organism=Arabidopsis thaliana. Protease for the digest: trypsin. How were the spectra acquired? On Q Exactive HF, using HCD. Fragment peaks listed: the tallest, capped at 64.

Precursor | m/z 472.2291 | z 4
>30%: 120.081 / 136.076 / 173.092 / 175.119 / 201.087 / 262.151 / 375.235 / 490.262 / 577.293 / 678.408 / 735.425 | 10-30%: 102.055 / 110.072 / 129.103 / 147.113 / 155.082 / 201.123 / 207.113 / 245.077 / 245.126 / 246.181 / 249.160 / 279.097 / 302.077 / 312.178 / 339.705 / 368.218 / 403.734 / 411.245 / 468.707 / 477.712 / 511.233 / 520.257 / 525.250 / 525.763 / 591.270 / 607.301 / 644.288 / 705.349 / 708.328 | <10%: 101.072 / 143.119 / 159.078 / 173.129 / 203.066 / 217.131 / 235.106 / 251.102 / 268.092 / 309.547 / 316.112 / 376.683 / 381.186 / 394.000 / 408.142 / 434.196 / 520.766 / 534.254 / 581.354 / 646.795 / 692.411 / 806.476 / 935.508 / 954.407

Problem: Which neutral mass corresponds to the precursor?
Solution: Multiplying (m/z − 1.00728) by 4 gives a neutral mass of 1884.887 Da.

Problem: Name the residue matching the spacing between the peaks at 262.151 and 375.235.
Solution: The gap equals 113.084 and corresponds to leucine or isoleucine (L/I), which has a residue mass of 113.084.

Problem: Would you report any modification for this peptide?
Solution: Modifications to report: none.

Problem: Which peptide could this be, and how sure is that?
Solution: {"HDKEIEDSLNQSDISR": "firm, 99%"}

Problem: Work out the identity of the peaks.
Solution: y1+ = 175.119, y2+ = 262.151, y3+ = 375.235, y4+ = 490.262, y5+ = 577.293, y6+ = 705.349, b3+ = 381.186, b6++ = 376.683, b7++ = 434.196, b8+ = 954.407, b8++ = 477.712, b9++ = 534.254, b10++ = 591.270, y2-NH3+ = 245.126, b8-H2O++ = 468.707, b9-H2O++ = 525.250, b11-NH3++ = 646.795, imm Q = 101.072, imm E = 102.055, imm H = 110.072
Apparently also in the isolation window: AEYDEAGPGIVHR (3+, m/z 471.90): b2+ = 201.087, y2+ = 312.178, y3+ = 411.245, y5+ = 581.354, y6+ = 678.408, y7+ = 735.425, y9+ = 935.508